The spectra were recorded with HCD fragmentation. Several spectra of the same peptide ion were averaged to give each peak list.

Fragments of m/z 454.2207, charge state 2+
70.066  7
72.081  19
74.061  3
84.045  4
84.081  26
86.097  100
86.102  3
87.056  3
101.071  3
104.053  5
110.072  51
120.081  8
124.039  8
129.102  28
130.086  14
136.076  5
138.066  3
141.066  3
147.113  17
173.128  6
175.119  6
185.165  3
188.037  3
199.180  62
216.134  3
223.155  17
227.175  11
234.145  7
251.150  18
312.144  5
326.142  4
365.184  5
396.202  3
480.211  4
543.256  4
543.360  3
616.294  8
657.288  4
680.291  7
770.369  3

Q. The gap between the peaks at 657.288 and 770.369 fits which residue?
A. The spacing comes out at 113.081. That corresponds to leucine or isoleucine (L/I), residue mass 113.084.

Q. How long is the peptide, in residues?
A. The peptide is 7 residues long.

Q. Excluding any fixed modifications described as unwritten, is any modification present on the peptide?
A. Nope.

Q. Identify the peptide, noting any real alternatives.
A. HLYEMSK (secure)

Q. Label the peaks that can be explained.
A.
86.10: Imm-L/I
110.07: Imm-H
129.10: y1-18
84.08: Imm-K-17
251.15: b2
223.16: a2
147.11: y1
130.09: y1-17
234.15: y2
136.08: Imm-Y
104.05: Imm-M
365.18: y3
657.29: y5
84.05: Imm-E-18
543.26: b4
216.13: y2-18
396.20: b3-18
770.37: y6

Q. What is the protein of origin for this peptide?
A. Sensor protein KdpD (kdpD, P21865), residues 514 to 520.

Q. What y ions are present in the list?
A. y1, y2, y3, y5 and y6.